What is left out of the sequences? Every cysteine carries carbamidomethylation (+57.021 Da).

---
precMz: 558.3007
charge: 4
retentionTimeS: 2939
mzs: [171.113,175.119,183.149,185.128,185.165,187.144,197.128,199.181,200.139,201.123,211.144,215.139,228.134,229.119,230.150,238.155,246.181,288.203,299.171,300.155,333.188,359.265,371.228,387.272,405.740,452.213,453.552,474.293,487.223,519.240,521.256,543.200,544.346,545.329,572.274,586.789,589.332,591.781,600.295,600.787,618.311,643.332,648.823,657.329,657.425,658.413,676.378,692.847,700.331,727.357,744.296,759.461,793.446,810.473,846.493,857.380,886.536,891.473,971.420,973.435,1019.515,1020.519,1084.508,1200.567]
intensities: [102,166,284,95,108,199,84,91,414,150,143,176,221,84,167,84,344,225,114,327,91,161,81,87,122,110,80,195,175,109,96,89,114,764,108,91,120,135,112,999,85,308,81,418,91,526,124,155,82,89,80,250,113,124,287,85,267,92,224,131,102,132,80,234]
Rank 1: TKDSFGHAQ[+0.9840]LGGLASTLAN[+0.9840]IVK
Reliability: strong, 90%
Mass error: +4.3 ppm
Explained intensity: 59%
Backbone bonds with an ion: 12 of 21
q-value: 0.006
Protein: Pyrophosphate--fructose 6-phosphate 1-phosphotransferase (pfp, A3DCA6)
Species: Acetivibrio thermocellus
Explained peaks: 600.787 [b12^2], 545.329 [y5], 658.413 [y6], 657.329 [b13^2], 246.181 [y2], 300.155 [internal-Q[+0.9840]LG], 846.493 [y8], 759.461 [y7], 1200.567 [b12], 228.134 [internal-LGG], 187.144 [internal-TL-CO], 474.293 [y4], 215.139 [internal-TL], 487.223 [b9^2], 230.150 [b2], 359.265 [y3], 692.847 [b14^2], 201.123 [internal-N[+0.9840]I-CO], 591.781 [b12-H2O^2], 973.435 [b9], 299.171 [internal-GGLA], 572.274 [b11^2], 171.113 [internal-LG], 185.128 [internal-LA], 891.473 [y18-NH3^2], 727.357 [b15-H2O^2], 197.128 [internal-TL-H2O], 229.119 [internal-N[+0.9840]I], 371.228 [y7-H2O^2]

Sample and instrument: The sample: organism: SEM1b microbial consortium (Ruminiclostridium thermocellum, Coprothermobacter proteolyticus, Methanothermobacter thermautotrophicus and others); material: cells from culture; medium: spruce cellulose medium; time: 23 h. Proteins were cut into peptides with trypsin. The fragmentation method was HCD, and the measurements were made on Q Exactive.